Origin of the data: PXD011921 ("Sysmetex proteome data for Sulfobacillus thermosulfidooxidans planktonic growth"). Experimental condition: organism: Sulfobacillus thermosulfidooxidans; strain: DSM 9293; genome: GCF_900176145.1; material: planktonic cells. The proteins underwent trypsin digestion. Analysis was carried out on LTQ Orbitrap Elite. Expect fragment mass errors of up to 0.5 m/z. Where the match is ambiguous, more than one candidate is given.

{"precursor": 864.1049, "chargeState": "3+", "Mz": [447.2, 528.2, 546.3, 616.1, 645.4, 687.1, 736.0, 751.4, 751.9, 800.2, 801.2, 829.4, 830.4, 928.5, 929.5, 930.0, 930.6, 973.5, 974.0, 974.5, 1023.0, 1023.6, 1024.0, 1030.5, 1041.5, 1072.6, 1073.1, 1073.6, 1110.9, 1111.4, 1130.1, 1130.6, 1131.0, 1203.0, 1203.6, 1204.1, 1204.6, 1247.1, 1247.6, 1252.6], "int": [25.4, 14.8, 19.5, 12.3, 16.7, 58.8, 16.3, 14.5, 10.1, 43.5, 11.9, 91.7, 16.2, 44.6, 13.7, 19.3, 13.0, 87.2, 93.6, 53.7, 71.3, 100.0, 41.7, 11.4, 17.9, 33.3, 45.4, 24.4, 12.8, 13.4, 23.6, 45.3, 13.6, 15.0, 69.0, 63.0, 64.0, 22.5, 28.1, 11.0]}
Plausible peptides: {"PSFDVVSEIDLQEVDNALNTTRK": "90%"}
Modifications: none
Observed mass: 2589.293 Da
Stretches of unproven order: S7-D10, L11-K23
Peak labels: b4 (447.2) | b5-18 (528.2) | b5 (546.3) | b6 (645.4) | y13^2 (751.4) | y16^2 or b17^2 (930.0) | y17^2 (973.5) | y18^2 (1023.0) | y19^2 (1072.6) | y20^2 (1130.1) | y21^2 (1203.6) | y22^2 (1247.6)